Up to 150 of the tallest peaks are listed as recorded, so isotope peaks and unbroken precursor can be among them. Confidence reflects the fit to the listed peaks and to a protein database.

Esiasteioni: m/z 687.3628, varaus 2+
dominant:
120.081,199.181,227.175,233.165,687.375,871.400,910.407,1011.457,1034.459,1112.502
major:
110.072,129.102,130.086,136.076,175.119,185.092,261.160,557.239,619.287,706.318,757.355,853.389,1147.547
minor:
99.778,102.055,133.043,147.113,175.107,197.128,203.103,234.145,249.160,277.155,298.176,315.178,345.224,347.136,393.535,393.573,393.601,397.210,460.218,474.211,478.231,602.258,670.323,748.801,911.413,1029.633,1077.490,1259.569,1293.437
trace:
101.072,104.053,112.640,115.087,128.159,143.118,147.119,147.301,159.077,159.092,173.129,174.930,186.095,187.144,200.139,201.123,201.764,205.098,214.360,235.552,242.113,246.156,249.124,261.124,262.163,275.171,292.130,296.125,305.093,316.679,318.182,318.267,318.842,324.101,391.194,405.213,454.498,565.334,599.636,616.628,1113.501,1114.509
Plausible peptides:
  LLIYNSIC[+57.0215]YSK (confident, 99%)
Formula: C63H100N14O18S | Calculated monoisotopic mass: 1372.7061 Da | Mass error: +3.6 ppm | Share of listed intensity explained: 37% | Backbone bonds with an ion: 9 of 10 | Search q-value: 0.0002 | Protein match: ATP citrate synthase (A0A5K4FAY3) | Protein positions: 13-23 | Order taken from the database: none
Matched peaks: [(129.102, "y1-H2O"), (130.086, "y1-NH3"), (133.043, "imm(C(cam))"), (136.076, "imm(Y)"), (147.113, "y1"), (199.181, "a2"), (227.175, "b2"), (234.145, "y2"), (397.210, "y3"), (478.231, "int(IYNS)"), (557.239, "y4"), (670.323, "y5"), (757.355, "y6"), (853.389, "y7-H2O"), (871.400, "y7"), (1034.459, "y8"), (1147.547, "y9")]
Looks chimeric with: IFTTGFSPMSER, charge 2, m/z 686.83; its peaks: y1 175.119, b2 261.160, y3 391.194, y5 619.287, y6 706.318, y8 910.407, y9 1011.457, y10 1112.502, y11 1259.569

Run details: Species of origin: Schistosoma mansoni. Sample details: material: esophageal fragment; time: adult, 45 days after mouse infection. Proteins were digested with trypsin.